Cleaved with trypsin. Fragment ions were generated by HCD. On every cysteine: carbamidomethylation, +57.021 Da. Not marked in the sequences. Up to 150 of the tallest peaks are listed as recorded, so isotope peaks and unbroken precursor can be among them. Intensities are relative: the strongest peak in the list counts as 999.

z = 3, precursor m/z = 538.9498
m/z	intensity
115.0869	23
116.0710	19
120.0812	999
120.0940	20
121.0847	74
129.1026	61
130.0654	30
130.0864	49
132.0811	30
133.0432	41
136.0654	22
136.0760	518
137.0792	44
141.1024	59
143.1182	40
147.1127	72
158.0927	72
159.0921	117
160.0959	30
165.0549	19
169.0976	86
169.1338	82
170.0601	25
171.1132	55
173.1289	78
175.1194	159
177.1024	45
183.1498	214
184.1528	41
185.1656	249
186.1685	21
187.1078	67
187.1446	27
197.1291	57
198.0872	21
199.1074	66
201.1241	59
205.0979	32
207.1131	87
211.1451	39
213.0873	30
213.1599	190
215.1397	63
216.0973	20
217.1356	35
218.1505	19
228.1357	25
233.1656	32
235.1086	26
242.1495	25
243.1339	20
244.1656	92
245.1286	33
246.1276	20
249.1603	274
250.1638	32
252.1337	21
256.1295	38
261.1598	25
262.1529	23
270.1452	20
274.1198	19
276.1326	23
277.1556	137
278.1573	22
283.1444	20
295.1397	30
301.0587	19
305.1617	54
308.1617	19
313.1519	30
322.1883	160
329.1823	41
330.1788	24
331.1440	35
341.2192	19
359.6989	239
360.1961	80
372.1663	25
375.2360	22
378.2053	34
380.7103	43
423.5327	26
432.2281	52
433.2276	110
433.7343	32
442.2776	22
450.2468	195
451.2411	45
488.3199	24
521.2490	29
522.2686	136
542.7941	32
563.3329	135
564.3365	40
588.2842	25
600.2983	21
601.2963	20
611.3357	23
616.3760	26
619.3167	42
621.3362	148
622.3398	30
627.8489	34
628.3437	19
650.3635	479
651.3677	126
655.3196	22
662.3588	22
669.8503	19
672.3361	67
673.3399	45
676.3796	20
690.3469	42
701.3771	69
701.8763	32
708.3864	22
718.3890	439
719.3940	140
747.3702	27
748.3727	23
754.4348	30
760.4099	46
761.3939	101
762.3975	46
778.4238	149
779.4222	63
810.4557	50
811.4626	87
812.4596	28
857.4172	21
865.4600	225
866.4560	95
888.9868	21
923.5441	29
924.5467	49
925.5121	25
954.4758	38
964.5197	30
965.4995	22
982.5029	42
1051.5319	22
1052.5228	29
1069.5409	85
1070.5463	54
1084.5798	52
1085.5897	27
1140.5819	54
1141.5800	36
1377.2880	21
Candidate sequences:
#1 YLTPASGFQSLQFR - 0.99
Molecular formula: C75H111N19O21
Precursor error: +4.6 ppm
Matched intensity: 52%
Cleavages seen: 12 of 13
Observed mass: 1613.828 Da
Peak labels:
120.08 → imm F
121.08 → imm F iso1
136.08 → imm Y
137.08 → imm Y iso1
141.10 → int. PA-CO
158.09 → y1-NH3
169.10 → int. PA
171.11 → int. TP-CO
173.13 → int. SL-CO
175.12 → y1
177.10 → int. GF-CO
187.14 → int. LT-CO
197.13 → int. LT-H2O
198.09 → int. QS-H2O
199.11 → int. TP
201.12 → int. SL
205.10 → int. GF
215.14 → int. LT
216.10 → int. QS
242.15 → int. LQ
249.16 → a2
250.16 → a2 iso1
252.13 → int. TPA-H2O
256.13 → int. PAS
270.15 → int. TPA
276.13 → int. FQ
277.16 → b2
278.16 → b2 iso1
305.16 → y2-NH3
313.15 → int. PASG
322.19 → y2
329.18 → int. QSL
360.20 → b3-H2O
378.21 → b3
380.71 → y6-H2O²⁺
450.25 → y3
563.33 → y4
564.34 → y4 iso1
619.32 → y11²⁺
650.36 → y5
651.37 → y5 iso1
669.85 → y12²⁺
672.34 → b7-H2O
673.34 → b7-H2O iso1
690.35 → b7
760.41 → y6-H2O
761.39 → y6-NH3
762.40 → y6-NH3 iso1
778.42 → y6
779.42 → y6 iso1
982.50 → y8
1051.53 → y9-H2O
1069.54 → y9
1070.55 → y9 iso1
1140.58 → y10
1141.58 → y10 iso1
Likely interfering peptide: LVFPVAEFR, charge 2, m/z 539.31; its peaks: b2 213.16, y4 522.27, y5 621.34, y6 718.39, y7 865.46